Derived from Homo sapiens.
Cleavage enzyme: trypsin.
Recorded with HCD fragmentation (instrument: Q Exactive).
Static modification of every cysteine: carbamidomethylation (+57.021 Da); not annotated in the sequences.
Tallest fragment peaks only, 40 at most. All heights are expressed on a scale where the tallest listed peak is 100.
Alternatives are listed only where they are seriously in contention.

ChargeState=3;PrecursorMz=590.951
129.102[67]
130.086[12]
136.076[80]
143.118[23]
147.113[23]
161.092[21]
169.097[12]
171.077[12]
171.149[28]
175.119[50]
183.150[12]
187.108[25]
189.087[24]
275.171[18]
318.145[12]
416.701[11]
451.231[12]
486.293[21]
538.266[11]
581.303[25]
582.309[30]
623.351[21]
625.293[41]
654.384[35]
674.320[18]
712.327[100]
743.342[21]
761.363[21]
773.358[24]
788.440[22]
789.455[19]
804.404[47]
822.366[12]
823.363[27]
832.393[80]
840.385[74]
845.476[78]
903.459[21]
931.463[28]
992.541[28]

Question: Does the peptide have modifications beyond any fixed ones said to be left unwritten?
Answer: No, none to report.

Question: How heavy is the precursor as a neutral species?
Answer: 1769.831 Da, i.e. (m/z − 1.00728) × 3.

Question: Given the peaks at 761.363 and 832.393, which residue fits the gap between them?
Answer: A difference of 71.030 is observed; it matches alanine (A), residue mass 71.037.

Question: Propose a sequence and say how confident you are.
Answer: GRFPESSAVQSSSFER
Certainty: 99%

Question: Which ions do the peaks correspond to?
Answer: y6 at 712.327; b8 at 832.393; y7 at 840.385; y1 at 175.119; a8 at 804.404; y5 at 625.293; b9 at 931.463; y7-NH3 at 823.363; b7-H2O at 743.342; b7 at 761.363; b6 at 674.320; y3 at 451.231; y7-H2O at 822.366; b8^2+ at 416.701; y4 at 538.266

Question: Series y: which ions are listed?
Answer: y1, y3, y4, y5, y6 and y7.